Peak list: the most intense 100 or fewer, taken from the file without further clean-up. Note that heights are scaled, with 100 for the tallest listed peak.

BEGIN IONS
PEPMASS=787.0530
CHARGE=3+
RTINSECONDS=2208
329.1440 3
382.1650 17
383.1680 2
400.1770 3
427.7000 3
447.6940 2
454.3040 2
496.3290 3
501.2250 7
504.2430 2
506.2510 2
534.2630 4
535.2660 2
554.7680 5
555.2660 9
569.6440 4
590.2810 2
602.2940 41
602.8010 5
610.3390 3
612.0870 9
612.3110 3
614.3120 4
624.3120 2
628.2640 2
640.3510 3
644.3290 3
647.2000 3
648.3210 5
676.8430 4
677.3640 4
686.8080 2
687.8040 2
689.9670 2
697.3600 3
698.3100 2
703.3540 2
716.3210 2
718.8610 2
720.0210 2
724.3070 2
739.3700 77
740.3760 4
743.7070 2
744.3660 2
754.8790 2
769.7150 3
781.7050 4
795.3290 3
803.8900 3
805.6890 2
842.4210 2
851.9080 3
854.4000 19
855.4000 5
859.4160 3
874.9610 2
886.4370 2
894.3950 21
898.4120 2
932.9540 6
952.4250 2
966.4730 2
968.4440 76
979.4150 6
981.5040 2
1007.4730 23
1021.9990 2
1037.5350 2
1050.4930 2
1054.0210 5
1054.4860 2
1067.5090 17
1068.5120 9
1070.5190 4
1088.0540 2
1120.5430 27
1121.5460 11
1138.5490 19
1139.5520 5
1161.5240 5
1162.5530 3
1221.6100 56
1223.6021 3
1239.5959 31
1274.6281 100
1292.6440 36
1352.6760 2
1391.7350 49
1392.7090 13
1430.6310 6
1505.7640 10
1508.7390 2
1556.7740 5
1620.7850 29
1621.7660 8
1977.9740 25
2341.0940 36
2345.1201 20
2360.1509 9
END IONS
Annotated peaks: y3 +EPH 382.17, y6 +PFI 739.37, y7 +D 854.40, y7²⁺ 427.70, y8 +N 968.44, y9 +V 1067.51, y9²⁺ 534.26, y10 +A 1138.55, y11 +T 1239.60, y12 +I 1352.68, y12²⁺ 676.84, y17²⁺ 966.47, b7 795.33, b8 +V 894.40, b8²⁺ 447.69, b9 +L 1007.47, b9²⁺ 504.24, b10 +I 1120.54, b11 +T 1221.61, b12 +A 1292.64, b13 +V 1391.74, b14 +N 1505.76, b15 +D 1620.79, b16²⁺ +P 859.42, b17²⁺ +F 932.95, b18 +I 1977.97, b19²⁺ +E 1054.02, y5-H2O 624.31, y9-NH3 1050.49, y18-H2O²⁺ 1022.00, b11-H2O²⁺ 602.29, b12-H2O 1274.63, b14-H2O²⁺ 744.37, VND internal 329.14, y3+i 383.17, b11-H2O²⁺+i 602.80, y6+i 740.38, y7+i 855.40, y9+i 1068.51, b10+i 1121.55, y10+i 1139.55
Proposed peptide: NAIEHDDVLITAVNDPFIEPH (99%)
PTMs: none
Molecular formula: C105H159N27O35
Calculated mass: 2358.1492 Da
Error: -5.1 ppm
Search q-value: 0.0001
From protein: Glyceraldehyde-3-phosphate dehydrogenase (PDIGIT_LOCUS4176, A0A9W4U990)
Residues: 20-40
Species: Periconia digitata
Observed mass: 2358.137 Da
Order not shown by the fragments: N1-E4, H5-D7, P20-H21

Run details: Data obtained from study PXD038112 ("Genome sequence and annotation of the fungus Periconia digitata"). Species: Periconia digitata. Conditions of this sample: strain: Y3 (CNCM I-4278); material: mycelium. Peptides were produced with trypsin as the protease. The spectra were recorded on timsTOF Pro.